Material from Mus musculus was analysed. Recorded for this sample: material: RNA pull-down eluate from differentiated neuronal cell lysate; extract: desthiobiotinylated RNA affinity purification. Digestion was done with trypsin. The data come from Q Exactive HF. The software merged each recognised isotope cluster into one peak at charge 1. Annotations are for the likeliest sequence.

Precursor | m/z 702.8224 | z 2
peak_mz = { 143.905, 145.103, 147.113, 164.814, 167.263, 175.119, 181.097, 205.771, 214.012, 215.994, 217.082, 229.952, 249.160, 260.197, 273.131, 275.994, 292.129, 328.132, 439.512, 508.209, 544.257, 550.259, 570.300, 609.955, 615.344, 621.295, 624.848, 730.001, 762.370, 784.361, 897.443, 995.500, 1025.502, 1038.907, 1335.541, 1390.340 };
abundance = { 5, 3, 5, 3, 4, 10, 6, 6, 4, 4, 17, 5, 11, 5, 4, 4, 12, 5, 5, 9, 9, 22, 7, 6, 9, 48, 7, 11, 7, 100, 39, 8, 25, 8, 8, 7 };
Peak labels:
175.12  y1
550.26  y6
897.44  y9
1025.50  y10
217.08  b2
508.21  b4
621.30  b5
292.13  int. YQ
Match: TDYQLYASGGSSR (secure, 99%)
Molecular formula: C59H89N17O23; Calculated monoisotopic mass: 1403.6317 Da; Precursor mass error: -1.0 ppm; Explained intensity: 41%; Observed mass: 1403.630 Da; Stretches of unproven order: T1-D2, Y6-A7, S8-S12